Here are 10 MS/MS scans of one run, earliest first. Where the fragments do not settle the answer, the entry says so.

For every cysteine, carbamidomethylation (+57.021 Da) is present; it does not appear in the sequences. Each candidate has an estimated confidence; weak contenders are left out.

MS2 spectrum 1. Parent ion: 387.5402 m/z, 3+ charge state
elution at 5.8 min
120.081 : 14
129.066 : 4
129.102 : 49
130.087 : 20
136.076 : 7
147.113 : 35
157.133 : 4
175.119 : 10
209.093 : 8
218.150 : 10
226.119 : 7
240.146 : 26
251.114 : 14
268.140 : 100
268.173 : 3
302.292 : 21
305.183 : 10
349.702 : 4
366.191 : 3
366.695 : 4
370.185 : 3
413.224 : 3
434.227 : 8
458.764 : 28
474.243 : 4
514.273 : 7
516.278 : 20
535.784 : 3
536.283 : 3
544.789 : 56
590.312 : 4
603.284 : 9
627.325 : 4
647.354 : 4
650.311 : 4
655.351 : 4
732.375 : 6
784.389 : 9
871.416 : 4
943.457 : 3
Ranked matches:
1) AGDRGLGVESAK isolated at M+1 | 0.99
Observed mass: 1159.599 Da (M+1 peak)
Assigned peaks: b2 (129.066) | y1-H2O (129.102) | y1-NH3 (130.087) | y1 (147.113) | y2 (218.150) | y3 (305.183) | y4 (434.227) | y9++ (458.764) | y10++ (516.278) | y11-H2O++ (535.784) | y11-H2O++ isotope (536.283) | y11++ (544.789) | y6 (590.312) | b7 (627.325)

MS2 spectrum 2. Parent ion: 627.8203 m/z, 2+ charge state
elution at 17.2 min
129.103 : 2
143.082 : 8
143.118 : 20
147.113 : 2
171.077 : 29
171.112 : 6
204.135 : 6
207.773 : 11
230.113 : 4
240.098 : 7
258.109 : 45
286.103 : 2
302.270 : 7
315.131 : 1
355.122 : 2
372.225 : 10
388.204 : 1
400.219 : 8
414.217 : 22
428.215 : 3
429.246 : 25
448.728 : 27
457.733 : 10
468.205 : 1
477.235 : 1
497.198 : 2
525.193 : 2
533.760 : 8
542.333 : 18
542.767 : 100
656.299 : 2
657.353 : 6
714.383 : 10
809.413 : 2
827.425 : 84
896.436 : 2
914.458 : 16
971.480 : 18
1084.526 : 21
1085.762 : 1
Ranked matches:
1) GSLGP[+15.9949]P[+15.9949]GP[+15.9949]P[+15.9949]GLGGK | 0.20
2) GLSGP[+15.9949]P[+15.9949]GP[+15.9949]P[+15.9949]GLGGK | 0.15
Observed mass: 1253.626 Da
Assigned peaks for the leading candidate: y1-H2O (129.103) | y1 (147.113) | y2 (204.135) | a5 (400.219) | y9++ (414.217) | b5 (428.215) | y7 (657.353) | y8 (714.383) | y9 (827.425)

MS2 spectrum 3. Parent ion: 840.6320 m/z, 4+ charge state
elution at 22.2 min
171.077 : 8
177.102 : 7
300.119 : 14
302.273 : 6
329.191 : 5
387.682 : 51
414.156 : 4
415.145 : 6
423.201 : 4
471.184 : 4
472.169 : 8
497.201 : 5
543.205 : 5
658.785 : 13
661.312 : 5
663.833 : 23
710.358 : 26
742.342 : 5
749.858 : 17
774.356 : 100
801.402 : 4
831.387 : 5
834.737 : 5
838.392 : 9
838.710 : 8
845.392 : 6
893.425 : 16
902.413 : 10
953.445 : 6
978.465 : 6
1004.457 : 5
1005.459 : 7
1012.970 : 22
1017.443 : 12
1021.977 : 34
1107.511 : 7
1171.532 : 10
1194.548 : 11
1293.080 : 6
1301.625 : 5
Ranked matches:
1) NPESNYCLKNDVSN[+0.9840]PQGTLQDGTSRFTCR | 0.15
2) NPESNYCLKNDVSNPQ[+0.9840]GTLQDGTSRFTCR | 0.15
3) NPESN[+0.9840]YCLKNDVSNPQGTLQDGTSRFTCR | 0.10
4) N[+0.9840]PESNYCLKNDVSNPQGTLQDGTSRFTCR | 0.10
Observed mass: 3358.499 Da
Assigned peaks for the leading candidate: y13++ (749.858) | y18-NH3++ (1004.457) | y18++ (1012.970)

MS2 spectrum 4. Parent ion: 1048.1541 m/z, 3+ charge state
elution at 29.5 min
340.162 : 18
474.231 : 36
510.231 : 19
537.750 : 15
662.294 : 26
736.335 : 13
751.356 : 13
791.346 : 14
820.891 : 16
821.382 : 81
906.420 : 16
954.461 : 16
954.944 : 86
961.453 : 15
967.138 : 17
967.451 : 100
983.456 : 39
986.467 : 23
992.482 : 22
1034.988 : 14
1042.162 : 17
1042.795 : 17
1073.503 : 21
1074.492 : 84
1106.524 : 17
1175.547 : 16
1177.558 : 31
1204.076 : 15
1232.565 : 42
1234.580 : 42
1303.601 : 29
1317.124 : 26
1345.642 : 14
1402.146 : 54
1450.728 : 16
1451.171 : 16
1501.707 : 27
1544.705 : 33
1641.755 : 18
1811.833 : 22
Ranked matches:
1) MSLICSISNEVPEHPCVSPVSN[+0.9840]HVYER isolated at M+1 | 0.25
Observed mass: 3141.440 Da (M+1 peak)
Assigned peaks: y8-H2O (986.467) | parent-NH3+++ (1042.162) | b11 (1234.580) | y13 (1544.705)

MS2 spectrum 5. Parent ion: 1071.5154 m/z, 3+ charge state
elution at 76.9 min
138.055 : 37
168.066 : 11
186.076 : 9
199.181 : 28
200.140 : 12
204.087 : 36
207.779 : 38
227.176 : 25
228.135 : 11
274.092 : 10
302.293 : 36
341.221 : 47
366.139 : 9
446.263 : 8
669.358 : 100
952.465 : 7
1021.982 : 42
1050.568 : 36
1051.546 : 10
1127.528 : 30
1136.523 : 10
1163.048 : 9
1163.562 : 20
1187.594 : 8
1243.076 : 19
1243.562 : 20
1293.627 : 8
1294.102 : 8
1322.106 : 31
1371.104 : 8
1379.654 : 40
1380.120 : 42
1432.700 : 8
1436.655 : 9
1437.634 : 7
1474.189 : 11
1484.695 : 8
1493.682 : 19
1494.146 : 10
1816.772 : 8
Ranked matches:
1) LLNLDGTCADSYSFVFSRDPN[+0.9840]GLPPEAQK | 0.40
Observed mass: 3211.524 Da
Assigned peaks: a2 (199.181) | int. LN-CO (200.140) | b2 (227.176) | int. LN (228.135) | b3 (341.221) | y6 (669.358) | y10 (1051.546) | y21++ (1163.562) | y22++ (1243.562) | y23++ (1294.102) | y25-H2O++ (1371.104) | y25++ (1380.120) | y26++ (1436.655) | y27-H2O++ (1484.695) | y27++ (1493.682)

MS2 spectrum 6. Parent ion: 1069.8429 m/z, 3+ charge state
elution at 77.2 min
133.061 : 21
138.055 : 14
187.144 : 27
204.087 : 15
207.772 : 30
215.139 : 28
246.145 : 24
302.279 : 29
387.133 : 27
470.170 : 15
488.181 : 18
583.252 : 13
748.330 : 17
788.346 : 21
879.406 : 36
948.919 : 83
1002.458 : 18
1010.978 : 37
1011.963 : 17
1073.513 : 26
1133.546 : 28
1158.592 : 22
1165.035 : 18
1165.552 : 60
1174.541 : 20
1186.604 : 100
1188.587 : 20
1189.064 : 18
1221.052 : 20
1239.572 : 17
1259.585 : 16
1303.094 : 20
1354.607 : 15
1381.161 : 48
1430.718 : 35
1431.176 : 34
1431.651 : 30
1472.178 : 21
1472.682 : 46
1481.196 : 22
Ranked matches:
1) LDGNRISETSLPPDMYECLRVANEVTLN isolated at M+1 | 0.85
Observed mass: 3206.507 Da (M+1 peak)
Assigned peaks: y1 (133.061) | int. TL-CO (187.144) | int. TL (215.139) | y2 (246.145) | y17-NH3++ (1002.458) | y17++ (1010.978) | b10 (1073.513) | b20-H2O++ (1165.552) | b20++ (1174.541) | b11 (1186.604) | b22++ (1259.585) | b24++ (1381.161) | b26-H2O++ (1472.178) | b26-NH3++ (1472.682) | b26++ (1481.196)

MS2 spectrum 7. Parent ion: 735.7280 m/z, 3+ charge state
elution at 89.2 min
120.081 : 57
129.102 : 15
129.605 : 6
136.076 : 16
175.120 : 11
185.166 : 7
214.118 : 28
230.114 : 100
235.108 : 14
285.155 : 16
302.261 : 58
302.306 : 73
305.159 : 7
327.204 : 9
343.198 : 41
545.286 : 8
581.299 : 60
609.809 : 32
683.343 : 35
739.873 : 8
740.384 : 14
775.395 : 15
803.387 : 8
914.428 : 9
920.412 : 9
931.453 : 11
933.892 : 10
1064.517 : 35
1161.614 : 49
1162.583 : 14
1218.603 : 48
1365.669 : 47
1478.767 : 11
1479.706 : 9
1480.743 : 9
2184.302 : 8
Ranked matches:
1) TQLVNVAIFGPPWMAFKER isolated at M+1 | 0.98
Observed mass: 2204.162 Da (M+1 peak)
Assigned peaks: imm(F) (120.081) | y1 (175.120) | int. VN (214.118) | b2 (230.114) | int. NVA (285.155) | int. LVN (327.204) | b3 (343.198) | y9++ (581.299) | y10++ (609.809) | y11++ (683.343) | y12++ (739.873) | y13++ (775.395) | y8 (1064.517) | y10 (1218.603) | y11 (1365.669) | y12 (1478.767)

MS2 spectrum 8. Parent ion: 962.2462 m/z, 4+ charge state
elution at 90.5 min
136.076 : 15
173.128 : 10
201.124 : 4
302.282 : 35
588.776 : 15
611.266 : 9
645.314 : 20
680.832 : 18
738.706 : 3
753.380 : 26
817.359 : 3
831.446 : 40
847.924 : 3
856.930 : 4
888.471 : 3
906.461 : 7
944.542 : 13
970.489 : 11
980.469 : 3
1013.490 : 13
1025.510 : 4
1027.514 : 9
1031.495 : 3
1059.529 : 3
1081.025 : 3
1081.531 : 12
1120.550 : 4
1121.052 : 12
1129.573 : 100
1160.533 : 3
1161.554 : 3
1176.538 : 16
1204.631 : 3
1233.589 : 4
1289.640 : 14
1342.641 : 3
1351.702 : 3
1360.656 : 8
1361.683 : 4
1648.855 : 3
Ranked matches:
1) TVEEGAETPVYLALLPPDATEPQGQLVHDKVVQNW isolated at M+2 | 0.90
Observed mass: 3844.956 Da (M+2 peak)
Assigned peaks: imm(Y) (136.076) | a2 (173.128) | b2 (201.124) | int. PPDATE (611.266) | y20+++ (753.380) | b8 (817.359) | y7 (888.471) | b10 (1013.490) | y8 (1025.510) | y19++ (1081.025) | y19++ isotope (1081.531) | y20-H2O++ (1120.550) | y20-NH3++ (1121.052) | y20++ (1129.573) | b11 (1176.538) | b12 (1289.640) | b13-H2O (1342.641) | b13 (1360.656)

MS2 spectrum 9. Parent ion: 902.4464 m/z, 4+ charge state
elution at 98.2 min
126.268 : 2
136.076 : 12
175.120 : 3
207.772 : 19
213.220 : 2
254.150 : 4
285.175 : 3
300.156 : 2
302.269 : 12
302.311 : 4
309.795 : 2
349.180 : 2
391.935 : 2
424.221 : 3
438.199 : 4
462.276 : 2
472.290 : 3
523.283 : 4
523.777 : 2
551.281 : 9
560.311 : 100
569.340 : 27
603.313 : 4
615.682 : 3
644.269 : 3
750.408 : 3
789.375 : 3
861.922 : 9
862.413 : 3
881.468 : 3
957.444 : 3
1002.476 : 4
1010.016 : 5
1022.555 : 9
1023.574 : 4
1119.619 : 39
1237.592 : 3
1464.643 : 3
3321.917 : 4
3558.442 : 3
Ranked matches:
1) ATVYSVEQDNDLELADAYYLGGVPPDQLPPSLR isolated at M+1 | 0.60
Observed mass: 3605.756 Da (M+1 peak)
Assigned peaks: imm(Y) (136.076) | y1 (175.120) | b3-H2O (254.150) | y5++ (285.175) | int. LAD (300.156) | int. PPDQ (438.199) | y4 (472.290) | int. PPDQL (551.281) | y10++ (560.311) | y5 (569.340) | b6-H2O (603.313) | y9 (1022.555) | y10 (1119.619) | b13 (1464.643)

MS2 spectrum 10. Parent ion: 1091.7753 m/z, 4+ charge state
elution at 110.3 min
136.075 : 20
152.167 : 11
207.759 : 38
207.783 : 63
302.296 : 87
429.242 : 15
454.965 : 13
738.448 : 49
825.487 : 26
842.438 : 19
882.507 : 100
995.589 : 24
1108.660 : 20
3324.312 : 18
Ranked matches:
1) NSMTFSGPVEDMFGYTVQQYENEEGKWVLIGSPLVGQPK isolated at M+2 | 0.55
Observed mass: 4363.072 Da (M+2 peak)
Assigned peaks: imm(Y) (136.075) | y4 (429.242) | y7 (738.448) | y8 (825.487) | y9 (882.507) | y10 (995.589) | y11 (1108.660)

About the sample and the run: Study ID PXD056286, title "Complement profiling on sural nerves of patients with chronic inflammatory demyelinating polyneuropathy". The sample under study is from Homo sapiens. Conditions of this sample: material: sural nerve. Protease for the digest: trypsin. Fragmentation was carried out by HCD, with Q Exactive HF as the instrument.